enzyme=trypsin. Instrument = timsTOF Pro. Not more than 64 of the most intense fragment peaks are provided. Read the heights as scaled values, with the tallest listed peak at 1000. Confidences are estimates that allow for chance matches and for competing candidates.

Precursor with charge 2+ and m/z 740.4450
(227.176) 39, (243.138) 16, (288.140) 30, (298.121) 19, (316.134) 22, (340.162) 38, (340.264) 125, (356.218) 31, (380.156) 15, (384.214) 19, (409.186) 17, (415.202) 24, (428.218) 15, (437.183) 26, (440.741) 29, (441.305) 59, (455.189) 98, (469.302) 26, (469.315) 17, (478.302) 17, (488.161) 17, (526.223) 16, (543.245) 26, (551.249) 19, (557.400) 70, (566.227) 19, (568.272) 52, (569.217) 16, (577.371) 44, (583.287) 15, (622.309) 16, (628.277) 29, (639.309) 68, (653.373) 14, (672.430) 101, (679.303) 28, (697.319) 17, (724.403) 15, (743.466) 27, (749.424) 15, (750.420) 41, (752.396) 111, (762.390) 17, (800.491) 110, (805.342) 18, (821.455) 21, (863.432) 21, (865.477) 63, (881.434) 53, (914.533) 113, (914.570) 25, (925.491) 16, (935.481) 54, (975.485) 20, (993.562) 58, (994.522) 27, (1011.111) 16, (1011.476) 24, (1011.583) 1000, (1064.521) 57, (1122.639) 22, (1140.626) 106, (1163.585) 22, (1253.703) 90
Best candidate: LILEPNGADIALLK [99%]
PTMs: none | Chemical formula: C68H118N16O20 | Precursor mass error: +3.1 ppm | Matched intensity: 63% | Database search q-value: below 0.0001
Peak annotations: 227.176: b2; 340.162: int. PNGA; 340.264: b3; 356.218: int. ILE; 441.305: a4; 455.189: int. PNGAD; 469.302: b4; 557.400: y5; 568.272: int. PNGADI; 672.430: y6; 743.466: y7; 800.491: y8; 914.533: y9; 993.562: y10-H2O; 1011.583: y10; 1140.626: y11; 1253.703: y12